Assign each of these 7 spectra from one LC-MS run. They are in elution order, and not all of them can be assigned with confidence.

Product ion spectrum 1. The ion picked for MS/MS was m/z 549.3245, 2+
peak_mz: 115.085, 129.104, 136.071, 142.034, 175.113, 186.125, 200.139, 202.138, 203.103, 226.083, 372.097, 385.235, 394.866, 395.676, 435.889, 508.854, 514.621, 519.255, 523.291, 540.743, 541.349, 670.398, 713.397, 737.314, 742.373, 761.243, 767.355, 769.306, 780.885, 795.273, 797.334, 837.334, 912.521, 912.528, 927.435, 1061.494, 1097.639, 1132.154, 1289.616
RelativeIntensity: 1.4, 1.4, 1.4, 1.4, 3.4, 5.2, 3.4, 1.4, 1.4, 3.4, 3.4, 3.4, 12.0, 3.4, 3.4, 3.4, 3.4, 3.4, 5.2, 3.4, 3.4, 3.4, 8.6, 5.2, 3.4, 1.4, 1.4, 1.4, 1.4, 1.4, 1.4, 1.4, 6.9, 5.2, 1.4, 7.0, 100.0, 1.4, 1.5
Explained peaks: y5 541.349, y7 713.397, y9 912.528, b2 186.125, b7 670.398
Potential peptides:
* GKAKGDIPGVR: 90%
Calculated monoisotopic mass: 1096.6353 Da; Cleavages seen: 4 of 10; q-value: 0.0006

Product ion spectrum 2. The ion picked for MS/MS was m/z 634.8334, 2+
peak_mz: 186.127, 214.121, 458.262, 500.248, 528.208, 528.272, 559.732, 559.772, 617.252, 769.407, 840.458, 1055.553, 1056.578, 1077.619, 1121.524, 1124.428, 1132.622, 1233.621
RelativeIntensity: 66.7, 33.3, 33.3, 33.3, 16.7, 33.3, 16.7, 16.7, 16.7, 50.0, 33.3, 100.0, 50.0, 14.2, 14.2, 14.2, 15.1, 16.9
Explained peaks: y7 769.407, y8 840.458, y10 1055.553, y10++ 528.272, b2 214.121, b5 500.248, a2 186.127
Potential peptides:
* NVSQAIEGHVSK: 90%
Calculated monoisotopic mass: 1267.6521 Da; Cleavages seen: 3 of 11; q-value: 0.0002

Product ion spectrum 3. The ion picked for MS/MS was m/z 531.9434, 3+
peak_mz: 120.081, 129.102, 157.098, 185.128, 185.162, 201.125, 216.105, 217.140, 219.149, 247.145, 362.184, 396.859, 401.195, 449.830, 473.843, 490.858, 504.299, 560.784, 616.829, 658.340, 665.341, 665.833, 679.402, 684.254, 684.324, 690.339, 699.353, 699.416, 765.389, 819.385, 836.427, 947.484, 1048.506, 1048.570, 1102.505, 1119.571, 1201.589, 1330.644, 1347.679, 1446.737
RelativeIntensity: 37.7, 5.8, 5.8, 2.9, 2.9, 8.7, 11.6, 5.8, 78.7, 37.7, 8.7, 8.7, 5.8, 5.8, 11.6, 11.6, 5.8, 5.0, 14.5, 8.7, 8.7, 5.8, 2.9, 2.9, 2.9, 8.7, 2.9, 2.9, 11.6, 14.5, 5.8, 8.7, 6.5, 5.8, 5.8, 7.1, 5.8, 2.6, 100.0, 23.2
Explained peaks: y6 690.339, y7 819.385, y8 947.484, y10 1119.571, y11++ 616.829, y12 1347.679, y13 1446.737, b2 247.145, b10++ 560.784, y1-H2O 129.102, y7-H2O++ 401.195, y12-H2O++ 665.341, y12-NH3++ 665.833, b12-H2O 1330.644, a2 219.149, int LA 185.128, immonium F 120.081
Potential peptides:
* FVDLATKETDNNVK: 99%
Calculated monoisotopic mass: 1592.8046 Da; Cleavages seen: 8 of 13; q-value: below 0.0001

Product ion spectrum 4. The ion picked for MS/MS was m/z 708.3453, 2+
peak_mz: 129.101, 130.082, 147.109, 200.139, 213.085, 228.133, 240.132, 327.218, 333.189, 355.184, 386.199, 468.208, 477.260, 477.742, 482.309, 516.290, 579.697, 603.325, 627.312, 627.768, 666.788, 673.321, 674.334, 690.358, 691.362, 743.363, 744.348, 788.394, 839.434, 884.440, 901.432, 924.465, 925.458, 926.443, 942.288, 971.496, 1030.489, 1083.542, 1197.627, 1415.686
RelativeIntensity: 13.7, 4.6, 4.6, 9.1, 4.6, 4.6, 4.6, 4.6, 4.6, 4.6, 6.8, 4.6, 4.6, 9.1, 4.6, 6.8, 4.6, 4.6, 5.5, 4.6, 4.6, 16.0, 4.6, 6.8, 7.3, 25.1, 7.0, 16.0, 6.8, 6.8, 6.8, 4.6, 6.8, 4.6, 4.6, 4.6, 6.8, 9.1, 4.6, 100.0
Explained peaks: y1 147.109, y2 333.189, y5 673.321, y7 901.432, y8 1030.489, b4 386.199, b7 743.363, y1-H2O 129.101
Potential peptides:
* AGEKELDPNEWK: 90%
Calculated monoisotopic mass: 1414.6729 Da; Cleavages seen: 5 of 11; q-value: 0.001

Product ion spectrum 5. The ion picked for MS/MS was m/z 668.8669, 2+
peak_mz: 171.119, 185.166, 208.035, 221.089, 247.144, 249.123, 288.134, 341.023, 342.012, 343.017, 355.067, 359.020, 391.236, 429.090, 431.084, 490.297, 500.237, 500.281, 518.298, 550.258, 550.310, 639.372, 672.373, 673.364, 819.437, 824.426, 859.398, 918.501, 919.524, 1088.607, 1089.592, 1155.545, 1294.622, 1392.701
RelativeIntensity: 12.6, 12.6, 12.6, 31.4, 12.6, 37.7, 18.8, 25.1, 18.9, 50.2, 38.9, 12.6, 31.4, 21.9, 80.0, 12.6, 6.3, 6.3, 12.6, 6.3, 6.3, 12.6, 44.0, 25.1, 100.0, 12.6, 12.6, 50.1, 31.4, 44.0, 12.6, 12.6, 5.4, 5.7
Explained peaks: y8 918.501, y10 1088.607, b2 249.123, b5 518.298, b8 819.437, b3-H2O 288.134, b5-H2O 500.281
Potential peptides:
* FTGIVFPGETLR: 90%
Calculated monoisotopic mass: 1335.7187 Da; Cleavages seen: 4 of 11; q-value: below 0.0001

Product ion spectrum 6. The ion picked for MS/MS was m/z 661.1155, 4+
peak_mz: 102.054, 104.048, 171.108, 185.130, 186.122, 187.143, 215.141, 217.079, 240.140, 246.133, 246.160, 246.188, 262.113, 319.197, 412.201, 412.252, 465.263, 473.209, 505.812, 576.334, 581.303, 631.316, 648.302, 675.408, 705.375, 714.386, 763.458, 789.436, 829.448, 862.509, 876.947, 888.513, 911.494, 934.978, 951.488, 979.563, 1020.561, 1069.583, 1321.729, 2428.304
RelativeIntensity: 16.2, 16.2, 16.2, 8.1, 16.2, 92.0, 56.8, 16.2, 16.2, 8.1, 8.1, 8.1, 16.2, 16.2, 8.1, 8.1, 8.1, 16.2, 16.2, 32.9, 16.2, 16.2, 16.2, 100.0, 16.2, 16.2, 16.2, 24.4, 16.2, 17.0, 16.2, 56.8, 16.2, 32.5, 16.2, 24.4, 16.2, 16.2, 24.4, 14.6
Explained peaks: y5 576.334, y6 675.408, y8 888.513, b2 215.141, b8 862.509, a2 187.143, immonium E 102.054
Potential peptides:
* TLIGVQHLIKEDQFMNVVSTLQK: 60%
* none of these: 40%

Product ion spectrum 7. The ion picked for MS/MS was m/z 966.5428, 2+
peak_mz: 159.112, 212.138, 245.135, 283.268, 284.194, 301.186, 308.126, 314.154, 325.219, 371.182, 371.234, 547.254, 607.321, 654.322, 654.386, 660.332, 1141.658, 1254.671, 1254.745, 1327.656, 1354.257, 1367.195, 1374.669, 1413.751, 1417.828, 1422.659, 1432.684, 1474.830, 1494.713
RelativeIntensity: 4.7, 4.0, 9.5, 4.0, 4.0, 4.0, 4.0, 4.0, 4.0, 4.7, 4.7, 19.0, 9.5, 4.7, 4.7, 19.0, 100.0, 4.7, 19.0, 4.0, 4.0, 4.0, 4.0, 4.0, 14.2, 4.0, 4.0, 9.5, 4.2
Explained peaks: y10 1141.658, y11 1254.745, y12 1417.828, y13 1474.830, b4 371.234, b7-H2O 660.332, b14-H2O 1413.751, int SGY 308.126
Potential peptides:
* ALSVSGYIPTTDLLNLVR: 90%
Calculated monoisotopic mass: 1931.0728 Da; Cleavages seen: 5 of 17; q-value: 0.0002

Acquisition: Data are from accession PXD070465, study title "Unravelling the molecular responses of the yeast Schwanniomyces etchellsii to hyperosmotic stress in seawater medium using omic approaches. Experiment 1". Conditions of this sample: organism: Schwanniomyces etchellsii; strain: CECT 11406; material: yeast cells. Digestion: trypsin. Spectrometer: TripleTOF 6600+.